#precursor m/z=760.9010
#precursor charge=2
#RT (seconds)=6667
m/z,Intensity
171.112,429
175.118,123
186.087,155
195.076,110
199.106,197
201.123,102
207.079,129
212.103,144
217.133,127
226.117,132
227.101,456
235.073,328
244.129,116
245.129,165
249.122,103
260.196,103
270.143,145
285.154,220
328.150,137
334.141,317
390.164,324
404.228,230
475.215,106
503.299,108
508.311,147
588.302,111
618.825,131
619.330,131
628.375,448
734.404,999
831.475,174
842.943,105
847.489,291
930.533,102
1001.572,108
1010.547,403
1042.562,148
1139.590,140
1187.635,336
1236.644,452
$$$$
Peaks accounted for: 404.228 (y(3)), 503.299 (y(4)), 831.475 (y(7)), 930.533 (y(8)), 1187.635 (y(11)), 235.073 (b(2)), 334.141 (b(3)), 201.123 (y(2)-17), 270.143 (b(3)-64), 207.079 (a(2))
Hits:
1) M(+15.99)SVAEGVTNLVWAK, probability 0.55
Observed mass: 1519.787 Da

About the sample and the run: Peptides were produced with trypsin as the protease. The instrument used was Q Exactive.